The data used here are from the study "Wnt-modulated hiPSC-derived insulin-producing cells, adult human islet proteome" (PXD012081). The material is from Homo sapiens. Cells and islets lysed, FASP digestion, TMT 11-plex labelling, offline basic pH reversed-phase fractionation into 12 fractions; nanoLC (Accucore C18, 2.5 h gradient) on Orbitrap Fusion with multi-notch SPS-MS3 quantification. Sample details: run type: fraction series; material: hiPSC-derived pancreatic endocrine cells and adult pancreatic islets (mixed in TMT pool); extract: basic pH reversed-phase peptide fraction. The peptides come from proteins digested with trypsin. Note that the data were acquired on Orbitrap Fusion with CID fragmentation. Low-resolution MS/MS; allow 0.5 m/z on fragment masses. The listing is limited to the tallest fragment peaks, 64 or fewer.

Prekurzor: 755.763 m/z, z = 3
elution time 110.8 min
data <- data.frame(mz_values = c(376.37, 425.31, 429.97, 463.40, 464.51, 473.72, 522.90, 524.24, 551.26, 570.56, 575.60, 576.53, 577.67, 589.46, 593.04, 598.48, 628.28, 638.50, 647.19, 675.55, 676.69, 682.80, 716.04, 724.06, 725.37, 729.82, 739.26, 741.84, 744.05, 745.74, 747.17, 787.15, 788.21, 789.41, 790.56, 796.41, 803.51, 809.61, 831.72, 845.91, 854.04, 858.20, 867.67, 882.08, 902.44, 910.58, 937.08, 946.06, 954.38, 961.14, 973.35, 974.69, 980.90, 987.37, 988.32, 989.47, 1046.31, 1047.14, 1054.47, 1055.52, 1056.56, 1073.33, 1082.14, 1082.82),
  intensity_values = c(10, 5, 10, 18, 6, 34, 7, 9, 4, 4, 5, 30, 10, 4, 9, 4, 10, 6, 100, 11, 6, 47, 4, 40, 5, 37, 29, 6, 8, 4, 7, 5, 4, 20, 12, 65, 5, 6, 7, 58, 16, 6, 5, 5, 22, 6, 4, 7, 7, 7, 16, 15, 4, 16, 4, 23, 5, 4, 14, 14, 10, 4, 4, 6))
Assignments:
- y(1), 376.37
- y(2), 463.40
- y(3), 576.53
- y(4), 675.55
- y(5), 789.41
- b(4)++, 473.72
- b(5)++, 524.24
- b(7)++, 647.19
- b(8)++, 682.80
- b(9)++, 739.26
- b(10)++, 796.41
- b(11)++, 845.91
- b(12)++ or y(6), 902.44
- y(2) M+1, 464.51
- y(3) M+1, 577.67
- y(4) M+1, 676.69
- y(5) M+1, 790.56
Possible peptides: {"(+229.16)-ENK(+229.16)DTMDAINVLSK(+229.16)": "very high, 99%"}
Elemental formula: C89[13C]12H172N21[15N]3O31S
Calculated mass: 2264.2655 Da
Cleavages seen: 9 of 13
Protein's organism: Homo sapiens